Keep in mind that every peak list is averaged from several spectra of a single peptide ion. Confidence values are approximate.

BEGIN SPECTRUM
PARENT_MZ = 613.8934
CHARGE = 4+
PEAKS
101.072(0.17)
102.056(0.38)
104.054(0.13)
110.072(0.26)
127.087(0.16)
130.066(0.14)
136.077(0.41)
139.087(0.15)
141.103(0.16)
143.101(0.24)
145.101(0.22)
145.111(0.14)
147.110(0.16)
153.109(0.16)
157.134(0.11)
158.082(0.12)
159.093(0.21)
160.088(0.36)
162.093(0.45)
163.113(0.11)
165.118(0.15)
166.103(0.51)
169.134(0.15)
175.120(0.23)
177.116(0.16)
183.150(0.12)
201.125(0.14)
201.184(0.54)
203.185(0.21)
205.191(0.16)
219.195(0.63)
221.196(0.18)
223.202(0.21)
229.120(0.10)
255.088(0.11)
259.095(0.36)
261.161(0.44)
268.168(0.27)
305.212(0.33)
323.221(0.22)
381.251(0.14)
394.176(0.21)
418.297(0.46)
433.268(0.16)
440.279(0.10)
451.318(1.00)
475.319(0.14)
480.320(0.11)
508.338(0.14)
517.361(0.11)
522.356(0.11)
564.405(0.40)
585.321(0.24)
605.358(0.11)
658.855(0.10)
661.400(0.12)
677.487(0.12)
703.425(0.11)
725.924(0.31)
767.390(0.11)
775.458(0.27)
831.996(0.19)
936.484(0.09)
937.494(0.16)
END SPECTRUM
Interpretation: (+304.21)-LGLDEGK(+304.21)EVLILLK(+304.21) (99%)
Mods: an iTRAQ 8-plex tag on the N-terminus, an iTRAQ 8-plex tag on K7 and an iTRAQ 8-plex tag on K14; Monoisotopic mass: 2451.5444 Da; Backbone bonds with an ion: 10 of 13; From protein: DNA-binding transcriptional dual regulator ModE (modE, P0A9G8); Location: 170-183; Organism: Escherichia coli
Peak annotations: Imm-E at 102.056; whole tag at 305.212; b1 at 418.297; y1 at 451.318; b2 at 475.319; y2 at 564.405; b7++ at 661.400; y3 at 677.487; b4 at 703.425; b8++ at 725.924; b9++ at 775.458; b10++ at 831.996

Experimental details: Source species: Escherichia coli. Fragment ions were generated by HCD.